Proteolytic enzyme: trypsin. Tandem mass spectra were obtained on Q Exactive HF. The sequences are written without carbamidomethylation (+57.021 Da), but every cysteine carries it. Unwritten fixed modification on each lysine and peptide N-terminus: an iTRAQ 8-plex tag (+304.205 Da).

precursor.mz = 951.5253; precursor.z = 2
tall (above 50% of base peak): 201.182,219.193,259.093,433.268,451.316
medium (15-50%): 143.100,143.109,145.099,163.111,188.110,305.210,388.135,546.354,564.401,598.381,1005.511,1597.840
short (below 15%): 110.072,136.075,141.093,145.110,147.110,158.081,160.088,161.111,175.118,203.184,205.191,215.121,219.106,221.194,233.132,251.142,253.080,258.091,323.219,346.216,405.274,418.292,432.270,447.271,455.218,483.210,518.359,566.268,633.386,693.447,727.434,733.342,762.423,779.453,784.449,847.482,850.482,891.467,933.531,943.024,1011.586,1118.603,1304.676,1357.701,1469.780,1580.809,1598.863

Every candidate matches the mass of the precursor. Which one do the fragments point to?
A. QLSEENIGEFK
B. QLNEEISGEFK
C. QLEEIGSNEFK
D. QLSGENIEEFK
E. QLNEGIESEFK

Chosen: A (QLSEENIGEFK).

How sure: confident
Assigned peaks: y1 451.316, y2 598.381, y3 727.434, y4 784.449, y6 1011.586, y10 1469.780, b1 433.268, b2 546.354, b3 633.386, b4 762.423, b5 891.467, b6 1005.511, b7 1118.603, b9 1304.676, a1 405.274, a2 518.359, parent-NH3^2+ 943.024, cleaved tag 305.210